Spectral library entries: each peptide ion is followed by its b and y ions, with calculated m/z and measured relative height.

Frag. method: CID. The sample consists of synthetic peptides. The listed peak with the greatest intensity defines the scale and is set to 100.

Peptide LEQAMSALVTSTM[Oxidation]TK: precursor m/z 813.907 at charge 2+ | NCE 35
243.134	3% = b2
248.160	2% = y2
371.193	20% = b3
392.199	1% = y7^2
395.196	13% = y3
442.230	10% = b4
484.260	31% = y9^2
496.244	14% = y4
573.270	15% = b5
583.276	42% = y5
593.296	5% = y11^2
660.302	10% = b6
684.323	100% = y6
692.844	19% = y13^2
731.339	18% = b7
757.365	25% = y14^2
783.392	69% = y7
844.423	24% = b8
896.476	29% = y8
943.492	46% = b9
967.513	19% = y9
1044.539	22% = b10
1054.545	33% = y10
1131.571	5% = b11
1185.585	16% = y11
1256.622	7% = y12
1379.655	4% = b13
1384.681	3% = y13
1480.702	17% = b14

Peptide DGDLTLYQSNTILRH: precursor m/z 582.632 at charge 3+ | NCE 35
173.056	1% = b2
213.135	1% = y3^2
288.083	9% = b3
312.178	1% = y2
320.200	1% = y5^2
377.222	1% = y6^2
401.167	8% = b4
420.738	3% = y7^2
425.262	3% = y3
502.214	3% = b5
538.346	4% = y4
566.299	20% = y9^2
615.298	2% = b6
622.841	27% = y10^2
639.394	2% = y5
673.365	100% = y11^2
729.907	33% = y12^2
753.437	2% = y6
778.362	5% = b7
787.420	30% = y13^2
795.910	3% = b14^2
815.931	8% = y14^2
840.469	1% = y7
906.420	1% = b8
968.527	1% = y8
993.452	1% = b9
1107.495	1% = b10
1131.591	1% = y9
1208.543	1% = b11
1434.711	1% = b13

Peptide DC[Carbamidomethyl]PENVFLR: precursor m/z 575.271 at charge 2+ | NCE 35
175.119	2% = y1
276.065	28% = b2
288.203	3% = y2
373.118	1% = b3
389.216	1% = y6^2
435.271	12% = y3
437.743	32% = y7^2
502.160	2% = b4
517.758	7% = y8^2
534.340	3% = y4
616.203	1% = b5
648.383	4% = y5
715.272	6% = b6
777.425	2% = y6
862.340	1% = b7
874.478	100% = y7
975.424	2% = b8

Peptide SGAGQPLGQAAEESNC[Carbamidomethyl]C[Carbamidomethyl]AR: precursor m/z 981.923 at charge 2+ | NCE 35
401.178	11% = b5
406.187	4% = y3
498.231	1% = b6
566.217	11% = y4
584.229	1% = y10^2
611.315	11% = b7
648.259	1% = y11^2
668.336	5% = b8
676.770	1% = y12^2
680.260	14% = y5
733.312	1% = y13^2
767.292	39% = y6
781.838	94% = y14^2
796.395	14% = b9
845.867	5% = y15^2
867.432	13% = b10
874.378	15% = y16^2
896.335	42% = y7
909.897	9% = y17^2
938.407	17% = y18^2
938.469	17% = b11
1025.378	42% = y8
1067.512	13% = b12
1096.415	50% = y9
1167.452	57% = y10
1196.554	13% = b13
1283.586	4% = b14
1295.510	17% = y11
1352.532	62% = y12
1397.629	5% = b15
1465.616	5% = y13
1557.660	2% = b16
1562.669	100% = y14
1690.727	1% = y15
1717.690	1% = b17
1788.728	4% = b18

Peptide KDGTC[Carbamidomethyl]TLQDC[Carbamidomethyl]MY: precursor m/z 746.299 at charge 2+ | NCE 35
244.129	4% = b2
301.151	3% = b3
313.122	18% = y2
332.142	1% = b6^2
402.198	5% = b4
473.152	12% = y3
510.227	3% = b9^2
562.229	18% = b5
588.179	23% = y4
590.242	16% = b10^2
655.762	100% = b11^2
663.277	26% = b6
716.238	47% = y5
776.361	70% = b7
829.322	17% = y6
904.419	71% = b8
930.370	12% = y7
1019.446	36% = b9
1090.400	6% = y8
1179.477	34% = b10
1191.448	3% = y9
1248.469	4% = y10
1310.517	10% = b11
1363.496	2% = y11

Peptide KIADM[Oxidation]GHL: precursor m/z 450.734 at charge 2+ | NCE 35
132.102	1% = y1
237.112	1% = y4^2
242.186	11% = b2
269.161	10% = y2
288.147	1% = b5^2
294.626	1% = y5^2
313.223	9% = b3
326.182	7% = y3
330.145	2% = y6^2
385.187	97% = b7^2
386.687	4% = y7^2
428.250	81% = b4
473.218	50% = y4
575.286	3% = b5
588.245	27% = y5
632.307	4% = b6
659.282	100% = y6
769.366	11% = b7
772.366	69% = y7

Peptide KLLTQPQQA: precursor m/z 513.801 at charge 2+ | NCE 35
218.114	4% = y2
242.186	4% = b2
292.692	1% = b5^2
341.218	3% = b6^2
346.172	1% = y3
355.270	54% = b3
405.248	3% = b7^2
443.225	34% = y4
456.318	12% = b4
469.277	100% = b8^2
571.283	6% = y5
584.377	30% = b5
672.331	21% = y6
681.429	5% = b6
785.415	3% = y7
809.488	10% = b7
898.499	2% = y8
937.547	1% = b8

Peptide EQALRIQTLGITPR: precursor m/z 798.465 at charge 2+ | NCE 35
258.108	1% = b2
272.172	4% = y2
329.146	1% = b3
373.219	4% = y3
379.232	1% = y7^2
442.230	1% = b4
486.303	1% = y4
499.803	1% = y9^2
527.306	1% = b9^2
543.325	7% = y5
555.817	1% = b10^2
598.331	6% = b5
612.359	1% = b11^2
656.409	3% = y6
662.883	2% = b12^2
733.944	100% = y13^2
757.457	5% = y7
839.473	3% = b7
885.515	10% = y8
940.521	1% = b8
998.599	18% = y9
1053.605	6% = b9
1110.627	5% = b10
1223.711	11% = b11
1267.784	1% = y11
1324.758	13% = b12
1338.822	1% = y12
1421.811	3% = b13
1466.880	1% = y13